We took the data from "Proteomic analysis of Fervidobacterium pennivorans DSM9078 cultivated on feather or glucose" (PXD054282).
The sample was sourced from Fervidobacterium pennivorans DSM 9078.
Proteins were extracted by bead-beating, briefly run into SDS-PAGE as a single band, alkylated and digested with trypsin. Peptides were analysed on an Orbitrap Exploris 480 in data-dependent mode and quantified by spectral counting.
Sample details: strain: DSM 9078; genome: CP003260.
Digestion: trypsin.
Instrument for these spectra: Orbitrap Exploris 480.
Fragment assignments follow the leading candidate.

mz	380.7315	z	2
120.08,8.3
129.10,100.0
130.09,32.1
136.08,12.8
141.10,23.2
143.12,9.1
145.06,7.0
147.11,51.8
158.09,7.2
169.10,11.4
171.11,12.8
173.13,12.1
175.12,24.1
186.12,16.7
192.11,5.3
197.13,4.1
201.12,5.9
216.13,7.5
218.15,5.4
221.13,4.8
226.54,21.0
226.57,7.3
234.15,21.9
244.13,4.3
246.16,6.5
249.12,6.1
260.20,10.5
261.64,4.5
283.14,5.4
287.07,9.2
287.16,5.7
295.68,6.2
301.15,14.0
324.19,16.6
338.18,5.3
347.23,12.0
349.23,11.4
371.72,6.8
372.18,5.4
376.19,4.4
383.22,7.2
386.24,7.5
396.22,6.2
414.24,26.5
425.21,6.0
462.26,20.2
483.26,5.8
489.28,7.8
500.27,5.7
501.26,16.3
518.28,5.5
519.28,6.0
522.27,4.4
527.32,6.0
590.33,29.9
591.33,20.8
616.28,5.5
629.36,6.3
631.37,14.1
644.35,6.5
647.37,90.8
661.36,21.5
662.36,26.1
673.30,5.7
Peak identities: 129.10: y(1)-18; 130.09: y(1)-17; 143.12: a(2); 147.11: y(1); 171.11: b(2); 216.13: y(2)-18; 234.15: y(2); 287.16: y(5)-17^2; 295.68: y(5)^2; 301.15: int GKD; 324.19: y(6)^2; 347.23: y(3); 371.72: p-18^2; 386.24: a(4); 396.22: b(4)-18; 414.24: b(4); 462.26: y(4); 527.32: b(5); 629.36: y(6)-18; 647.37: y(6)
Proposed peptide: LGKDISK
Reliability: 99%
Modified residues: none; Elemental formula: C33H61N9O11; Protein: Glutamate dehydrogenase (Ferpe_1357, H9UD41); Residues: 213-219; Organism: Fervidobacterium pennivorans; Neutral mass: 759.448 Da; Termini: one end was not made by the enzyme; Stretches of unproven order: none